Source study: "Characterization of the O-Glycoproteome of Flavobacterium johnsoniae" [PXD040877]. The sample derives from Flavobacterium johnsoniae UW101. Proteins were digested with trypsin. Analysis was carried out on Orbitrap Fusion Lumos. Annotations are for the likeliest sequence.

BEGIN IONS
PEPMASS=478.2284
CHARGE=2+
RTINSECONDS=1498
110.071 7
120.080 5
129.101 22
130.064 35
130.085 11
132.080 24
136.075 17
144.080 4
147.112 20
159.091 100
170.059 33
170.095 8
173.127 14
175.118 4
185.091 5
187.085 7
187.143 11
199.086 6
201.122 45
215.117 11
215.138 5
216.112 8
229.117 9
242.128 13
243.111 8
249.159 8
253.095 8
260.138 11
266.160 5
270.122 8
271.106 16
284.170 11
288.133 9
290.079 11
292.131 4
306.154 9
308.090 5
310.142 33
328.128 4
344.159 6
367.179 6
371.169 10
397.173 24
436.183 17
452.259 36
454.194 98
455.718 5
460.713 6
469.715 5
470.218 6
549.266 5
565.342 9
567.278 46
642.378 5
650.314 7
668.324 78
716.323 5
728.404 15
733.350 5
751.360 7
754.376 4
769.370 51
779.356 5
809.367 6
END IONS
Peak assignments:
| m/z | ion |
|---|---|
| 147.112 | y1 +K |
| 310.142 | y2 +M[+31.9898] |
| 397.173 | y3 +S |
| 454.194 | y4 +G |
| 567.278 | y5 +I |
| 668.324 | y6 +T |
| 769.370 | y7 +T |
| 288.133 | b2 +WT |
| 129.101 | y1-H2O |
| 130.085 | y1-NH3 |
| 292.131 | y2-H2O |
| 436.183 | y4-H2O |
| 549.266 | y5-H2O |
| 650.314 | y6-H2O |
| 751.360 | y7-H2O |
| 270.122 | b2-H2O |
| 371.169 | b3-H2O |
| 260.138 | a2 |
| 469.715 | precursor-NH3++ |
| 187.143 | internal TI-CO |
| 215.138 | internal TI |
| 290.079 | internal GSM[+31.9898]-H2O |
| 308.090 | internal GSM[+31.9898] |
| 159.091 | imm W |
| 470.218 | precursor-NH3++ isotope |
Likeliest peptide: WTTIGSM[+31.9898]K [probable]
Chemical formula: C41H66N10O14S
Mass error: -6.1 ppm
Matched intensity: 58%
Backbone bonds with an ion: 7 of 7
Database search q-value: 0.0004
Protein match: Peptidase subfamily M16B-like protein (Fjoh_1544, A5FJP4)
Location: 178-185
Organism: Flavobacterium johnsoniae
Order not fixed by the main ion series: none